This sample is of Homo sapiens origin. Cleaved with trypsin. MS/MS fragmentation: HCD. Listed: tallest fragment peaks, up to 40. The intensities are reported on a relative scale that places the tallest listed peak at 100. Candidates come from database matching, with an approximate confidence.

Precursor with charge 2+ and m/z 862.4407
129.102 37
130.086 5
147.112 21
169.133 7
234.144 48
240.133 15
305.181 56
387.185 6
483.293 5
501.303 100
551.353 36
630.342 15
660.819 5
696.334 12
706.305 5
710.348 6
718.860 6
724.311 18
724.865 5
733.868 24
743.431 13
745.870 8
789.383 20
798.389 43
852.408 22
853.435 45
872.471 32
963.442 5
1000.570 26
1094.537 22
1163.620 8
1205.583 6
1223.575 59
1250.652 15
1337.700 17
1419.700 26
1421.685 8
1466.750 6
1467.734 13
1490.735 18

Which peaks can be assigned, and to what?
147.112 → y1
234.144 → y2
305.181 → y3
501.303 → y5
630.342 → y6
743.431 → y7
872.471 → y8
1000.570 → y9
1163.620 → y10
1250.652 → y11
1337.700 → y12
1466.750 → y13
733.868 → y13^2
798.389 → y14^2
387.185 → b3
724.311 → b6
852.408 → b7
1094.537 → b9
1223.575 → b10
660.819 → b11^2
1419.700 → b12
710.348 → b12^2
1490.735 → b13
745.870 → b13^2
789.383 → b14^2
129.102 → y1-H2O
130.086 → y1-NH3
483.293 → y5-H2O
724.865 → y13-H2O^2
240.133 → b2-H2O
706.305 → b6-H2O
963.442 → b8-H2O
1205.583 → b10-H2O
853.435 → p-H2O^2

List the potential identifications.
1. KEESSYKEIEPVASK (almost certain, 99%)

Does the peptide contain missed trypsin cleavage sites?
2, located after K1 and K7.

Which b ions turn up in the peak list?
b3, b6, b7, b9, b10, b11, b12, b13 and b14.

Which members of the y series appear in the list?
y1, y2, y3, y5, y6, y7, y8, y9, y10, y11, y12, y13 and y14.

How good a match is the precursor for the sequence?
Expected m/z 862.4411; deviation -0.4 ppm.